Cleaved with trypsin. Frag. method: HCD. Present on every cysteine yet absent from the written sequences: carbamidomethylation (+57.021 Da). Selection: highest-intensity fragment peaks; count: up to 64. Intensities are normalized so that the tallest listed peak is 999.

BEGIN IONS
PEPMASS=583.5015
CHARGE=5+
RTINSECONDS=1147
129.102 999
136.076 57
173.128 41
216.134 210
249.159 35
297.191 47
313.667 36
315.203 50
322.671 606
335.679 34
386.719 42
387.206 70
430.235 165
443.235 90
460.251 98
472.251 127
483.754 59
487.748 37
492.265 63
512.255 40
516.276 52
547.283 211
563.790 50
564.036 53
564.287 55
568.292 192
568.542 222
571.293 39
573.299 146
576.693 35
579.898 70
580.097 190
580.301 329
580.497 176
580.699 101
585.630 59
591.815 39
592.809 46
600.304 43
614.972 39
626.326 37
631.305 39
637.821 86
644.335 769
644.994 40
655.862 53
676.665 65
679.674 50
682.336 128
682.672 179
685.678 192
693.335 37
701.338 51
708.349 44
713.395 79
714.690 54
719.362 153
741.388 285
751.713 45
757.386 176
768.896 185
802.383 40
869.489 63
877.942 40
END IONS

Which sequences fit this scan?
SIRDTPAKNAQKSNQN(deam)GKDSKPSSTPR
Reliability: very high

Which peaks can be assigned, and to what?
460.251 is y4 | 547.283 is y5 | 644.335 is y6 | 322.671 is y6++ | 386.719 is y7++ | 430.235 is y8++ | 487.748 is y9++ | 580.301 is y11++ | 387.206 is y11+++ | 637.821 is y12++ | 802.383 is y15++ | 682.336 is y19+++ | 512.255 is y24^5 | 472.251 is b4 | 573.299 is b5 | 335.679 is b6++ | 741.388 is b7 | 869.489 is b8 | 492.265 is b9++ | 591.815 is b11++ | 655.862 is b12++ | 877.942 is b16++ | 585.630 is b16+++ | 685.678 is b19+++ | 714.690 is b20+++ | 757.386 is b21+++ | 626.326 is y6-H2O | 313.667 is y6-H2O++ | 693.335 is y13-NH3++ | 483.754 is b9-NH3++ | 173.128 is a2 | 713.395 is a7 | 579.898 is precursor-H2O^5 | 580.097 is precursor-NH3^5 | 216.134 is int. KS | 297.191 is int. PAK | 682.672 is y19+++ isotope